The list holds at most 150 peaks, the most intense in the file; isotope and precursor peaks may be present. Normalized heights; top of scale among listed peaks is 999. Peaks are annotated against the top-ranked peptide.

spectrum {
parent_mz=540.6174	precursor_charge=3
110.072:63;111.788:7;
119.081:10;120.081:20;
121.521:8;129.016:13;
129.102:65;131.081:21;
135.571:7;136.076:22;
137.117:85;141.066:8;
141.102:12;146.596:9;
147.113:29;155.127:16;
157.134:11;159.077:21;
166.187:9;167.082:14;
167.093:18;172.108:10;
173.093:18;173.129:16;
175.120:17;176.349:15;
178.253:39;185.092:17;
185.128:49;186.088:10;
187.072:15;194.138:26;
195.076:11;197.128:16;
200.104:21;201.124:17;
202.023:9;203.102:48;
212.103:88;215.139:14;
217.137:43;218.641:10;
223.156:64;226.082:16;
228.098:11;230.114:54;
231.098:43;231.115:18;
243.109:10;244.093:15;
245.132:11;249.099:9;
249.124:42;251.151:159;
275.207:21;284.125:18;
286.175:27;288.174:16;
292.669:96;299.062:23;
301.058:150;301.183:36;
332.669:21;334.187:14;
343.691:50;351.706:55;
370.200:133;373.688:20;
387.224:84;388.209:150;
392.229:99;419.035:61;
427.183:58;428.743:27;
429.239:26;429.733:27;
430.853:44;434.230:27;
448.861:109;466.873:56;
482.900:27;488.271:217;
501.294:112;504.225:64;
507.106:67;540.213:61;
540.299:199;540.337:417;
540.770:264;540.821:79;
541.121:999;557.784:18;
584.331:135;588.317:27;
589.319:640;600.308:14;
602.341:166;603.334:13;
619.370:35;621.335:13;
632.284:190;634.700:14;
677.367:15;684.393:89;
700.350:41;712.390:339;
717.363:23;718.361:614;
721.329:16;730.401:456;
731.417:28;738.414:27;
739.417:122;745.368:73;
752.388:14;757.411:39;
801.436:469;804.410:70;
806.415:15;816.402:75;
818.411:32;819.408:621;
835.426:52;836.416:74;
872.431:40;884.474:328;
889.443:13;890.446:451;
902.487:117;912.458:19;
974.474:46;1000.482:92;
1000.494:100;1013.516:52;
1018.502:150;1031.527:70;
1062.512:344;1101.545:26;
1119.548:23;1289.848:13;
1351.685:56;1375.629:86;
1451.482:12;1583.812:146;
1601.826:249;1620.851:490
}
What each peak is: 185.13 y1 +R(+10); 286.18 y2 +T; 387.22 y3 +T; 488.27 y4 +T; 589.32 y5 +T; 718.36 y6 +E; 819.41 y7 +T; 890.45 y8 +A; 1018.50 y9 +Q; 1119.55 y10 +T; 251.15 b2 +HI; 388.21 b3 +H; 501.29 b4 +I; 602.34 b5 +T; 730.40 b6 +Q; 801.44 b7 +A; 902.49 b8 +T; 1031.53 b9 +E; 700.35 y6-H2O; 872.43 y8-H2O; 1000.49 y9-H2O; 1101.55 y10-H2O; 1351.69 y12-H2O; 370.20 b3-H2O; 584.33 b5-H2O; 292.67 b5-H2O++; 712.39 b6-H2O; 884.47 b8-H2O; 1013.52 b9-H2O; 557.78 b10-H2O++; 223.16 a2; 172.11 internal QA-CO; 173.09 internal AT; 185.09 internal TT-H2O; 197.13 internal IT-H2O; 200.10 internal QA; 203.10 internal TT; 212.10 internal TQ-H2O; 215.14 internal IT; 230.11 internal TQ; 231.10 internal TE; 110.07 Imm-H; 231.12 internal TQ M+1
Peptide call: HIHITQATETTTTR(+10)
Chance of being right: 99%
PTMs: a heavy SILAC label on R14
Formula: C61[13C]6H112N18[15N]4O24
Calculated monoisotopic mass: 1618.8303 Da
Precursor mass error: +0.1 ppm
Intensity explained: 50%

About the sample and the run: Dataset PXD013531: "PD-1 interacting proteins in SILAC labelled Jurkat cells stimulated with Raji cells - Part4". The sample under study is from Homo sapiens. Jurkat-PD-1-OST cells mixed with SILAC heavy (Lys8/Arg10) Raji cells plus SEE, lysed in n-dodecyl-β-maltoside, Strep-Tactin affinity purification, trypsin digestion; Orbitrap Fusion Lumos HCD data-dependent acquisition. Sample details: strain: Jurkat T cells with heavy-labelled Raji B cells; material: PD-1-OST affinity-purified complexes from cell lysate; extract: Strep-Tactin affinity purification. The digesting enzyme was trypsin. For these measurements the instrument was Orbitrap Fusion Lumos. Multiply charged fragments may be listed at their singly charged m/z, since the data were charge-deconvoluted.